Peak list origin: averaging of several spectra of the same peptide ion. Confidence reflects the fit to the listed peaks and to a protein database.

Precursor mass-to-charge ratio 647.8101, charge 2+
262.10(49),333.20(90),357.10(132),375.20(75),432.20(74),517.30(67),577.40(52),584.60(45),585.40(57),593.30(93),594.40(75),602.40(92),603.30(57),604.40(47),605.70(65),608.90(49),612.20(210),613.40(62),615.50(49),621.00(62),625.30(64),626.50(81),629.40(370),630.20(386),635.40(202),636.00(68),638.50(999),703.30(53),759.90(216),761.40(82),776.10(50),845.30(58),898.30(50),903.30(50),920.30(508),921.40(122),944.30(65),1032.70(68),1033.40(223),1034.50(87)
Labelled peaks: 262.10 (b2) | 333.20 (y3) | 357.10 (b3-H2O) | 375.20 (b3) | 432.20 (y4) | 585.40 (y6-NH3) | 602.40 (y6) | 638.50 (precursor-H2O(2+)) | 703.30 (y7) | 845.30 (b8-H2O) | 920.30 (y9) | 921.40 (y9 isotope) | 1033.40 (y10) | 1034.50 (y10 isotope)
Best hit: C(+57.02)TIC(+57.02)GTGLVGEK, 99%
PTMs: carbamidomethylation on C1 and carbamidomethylation on C4 | Formula: C52H91N15O19S2 | Calculated monoisotopic mass: 1293.6057 Da | Matched intensity: 49% | Bonds covered: 6 of 11 | Protein match: Putative ubiquitin thioesterase otu1 (otu1, O13974)

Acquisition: The biological material was derived from Schizosaccharomyces pombe. Peptide fragmentation: CID. Fragment m/z values are accurate only to about 0.5.